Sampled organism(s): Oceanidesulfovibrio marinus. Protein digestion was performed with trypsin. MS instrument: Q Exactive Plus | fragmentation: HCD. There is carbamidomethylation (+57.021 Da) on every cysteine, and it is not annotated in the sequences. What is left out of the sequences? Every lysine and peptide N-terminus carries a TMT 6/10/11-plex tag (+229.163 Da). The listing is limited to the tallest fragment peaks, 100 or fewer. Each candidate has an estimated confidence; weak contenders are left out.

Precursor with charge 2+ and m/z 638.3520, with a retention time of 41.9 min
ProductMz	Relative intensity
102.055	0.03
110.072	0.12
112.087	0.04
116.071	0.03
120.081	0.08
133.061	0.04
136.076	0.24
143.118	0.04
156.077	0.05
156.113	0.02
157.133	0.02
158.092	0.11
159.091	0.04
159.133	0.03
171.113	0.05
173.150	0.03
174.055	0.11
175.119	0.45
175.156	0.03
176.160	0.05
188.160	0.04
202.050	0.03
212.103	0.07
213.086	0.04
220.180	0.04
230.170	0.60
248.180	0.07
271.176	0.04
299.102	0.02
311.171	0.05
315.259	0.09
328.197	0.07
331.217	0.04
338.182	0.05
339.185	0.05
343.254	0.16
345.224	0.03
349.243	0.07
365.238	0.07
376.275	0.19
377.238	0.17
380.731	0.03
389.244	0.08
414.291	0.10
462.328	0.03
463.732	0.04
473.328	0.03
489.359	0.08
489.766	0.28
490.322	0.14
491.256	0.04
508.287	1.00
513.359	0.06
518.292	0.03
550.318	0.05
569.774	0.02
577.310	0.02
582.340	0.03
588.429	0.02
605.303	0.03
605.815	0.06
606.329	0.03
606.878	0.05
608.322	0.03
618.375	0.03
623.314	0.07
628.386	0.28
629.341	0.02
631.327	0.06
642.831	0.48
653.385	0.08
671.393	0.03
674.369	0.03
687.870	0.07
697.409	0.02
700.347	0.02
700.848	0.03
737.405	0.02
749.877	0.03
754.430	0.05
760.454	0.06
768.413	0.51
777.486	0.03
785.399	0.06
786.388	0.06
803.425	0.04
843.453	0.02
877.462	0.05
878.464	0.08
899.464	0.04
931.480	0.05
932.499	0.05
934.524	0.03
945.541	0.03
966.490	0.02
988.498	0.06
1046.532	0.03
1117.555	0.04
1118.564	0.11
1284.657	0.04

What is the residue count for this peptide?
The peptide is 8 residues long.

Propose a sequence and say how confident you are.
FIYN(deam)YGLR
Confidence: 0.99

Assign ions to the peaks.
- 112.09: Imm-R-NH3
- 120.08: Imm-F
- 136.08: Imm-Y
- 158.09: y1-NH3+
- 175.12: y1+
- 230.17: cleaved tag
- 271.18: y2-NH3+
- 328.20: y3-NH3+
- 345.22: y3+
- 349.24: a1+
- 377.24: b1+
- 462.33: a2+
- 490.32: b2+
- 491.26: y4-NH3+
- 508.29: y4+
- 623.31: y5+
- 629.34: prec-H2O++
- 653.39: b3+
- 768.41: b4+
- 899.46: y7+
- 931.48: b5+
- 988.50: b6+